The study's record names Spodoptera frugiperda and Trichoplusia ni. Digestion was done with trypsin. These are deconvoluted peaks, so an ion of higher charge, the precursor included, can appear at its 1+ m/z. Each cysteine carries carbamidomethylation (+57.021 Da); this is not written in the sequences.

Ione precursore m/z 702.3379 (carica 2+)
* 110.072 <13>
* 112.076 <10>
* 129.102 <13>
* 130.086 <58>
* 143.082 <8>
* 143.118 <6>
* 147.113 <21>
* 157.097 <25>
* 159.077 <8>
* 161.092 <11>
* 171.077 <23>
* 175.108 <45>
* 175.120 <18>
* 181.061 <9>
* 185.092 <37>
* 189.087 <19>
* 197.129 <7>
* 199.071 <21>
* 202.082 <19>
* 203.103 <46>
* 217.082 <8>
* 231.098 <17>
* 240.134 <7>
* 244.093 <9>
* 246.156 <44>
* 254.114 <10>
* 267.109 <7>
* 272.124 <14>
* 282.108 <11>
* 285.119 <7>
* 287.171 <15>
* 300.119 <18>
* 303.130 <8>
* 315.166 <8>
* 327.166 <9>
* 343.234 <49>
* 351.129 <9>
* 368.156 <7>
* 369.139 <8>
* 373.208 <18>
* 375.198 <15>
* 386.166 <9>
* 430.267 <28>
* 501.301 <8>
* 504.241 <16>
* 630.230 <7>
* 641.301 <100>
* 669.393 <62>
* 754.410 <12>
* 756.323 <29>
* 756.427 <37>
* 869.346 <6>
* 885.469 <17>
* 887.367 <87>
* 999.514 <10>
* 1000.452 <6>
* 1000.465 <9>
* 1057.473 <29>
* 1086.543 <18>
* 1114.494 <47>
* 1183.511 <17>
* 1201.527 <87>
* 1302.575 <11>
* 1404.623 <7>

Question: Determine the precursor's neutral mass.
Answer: The expression (m/z − 1.00728) × 2 evaluates to 1402.661 Da.

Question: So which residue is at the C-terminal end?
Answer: K, lysine.

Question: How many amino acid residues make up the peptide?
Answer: Its length is 14 residues.

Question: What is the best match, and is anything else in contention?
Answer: ESTSNESPAASPVK (prob. 0.99)

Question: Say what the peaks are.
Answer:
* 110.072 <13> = unknown
* 112.076 <10> = unknown
* 129.102 <13> = y1-H2O
* 130.086 <58> = y1-NH3
* 143.082 <8> = unknown
* 143.118 <6> = unknown
* 147.113 <21> = y1
* 157.097 <25> = unknown
* 159.077 <8> = unknown
* 161.092 <11> = unknown
* 171.077 <23> = unknown
* 175.108 <45> = unknown
* 175.120 <18> = unknown
* 181.061 <9> = unknown
* 185.092 <37> = unknown
* 189.087 <19> = a2
* 197.129 <7> = unknown
* 199.071 <21> = b2-H2O
* 202.082 <19> = unknown
* 203.103 <46> = unknown
* 217.082 <8> = b2
* 231.098 <17> = unknown
* 240.134 <7> = internal PAA
* 244.093 <9> = unknown
* 246.156 <44> = unknown
* 254.114 <10> = unknown
* 267.109 <7> = unknown
* 272.124 <14> = unknown
* 282.108 <11> = unknown
* 285.119 <7> = internal TSN-H2O
* 287.171 <15> = unknown
* 300.119 <18> = b3-H2O
* 303.130 <8> = internal TSN
* 315.166 <8> = unknown
* 327.166 <9> = internal SPAA
* 343.234 <49> = y3
* 351.129 <9> = unknown
* 368.156 <7> = unknown
* 369.139 <8> = unknown
* 373.208 <18> = unknown
* 375.198 <15> = unknown
* 386.166 <9> = unknown
* 430.267 <28> = y4
* 501.301 <8> = y5
* 504.241 <16> = unknown
* 630.230 <7> = unknown
* 641.301 <100> = unknown
* 669.393 <62> = y7
* 754.410 <12> = unknown
* 756.323 <29> = unknown
* 756.427 <37> = y8
* 869.346 <6> = unknown
* 885.469 <17> = y9
* 887.367 <87> = unknown
* 999.514 <10> = y10
* 1000.452 <6> = unknown
* 1000.465 <9> = unknown
* 1057.473 <29> = unknown
* 1086.543 <18> = y11
* 1114.494 <47> = unknown
* 1183.511 <17> = unknown
* 1201.527 <87> = unknown
* 1302.575 <11> = unknown
* 1404.623 <7> = unknown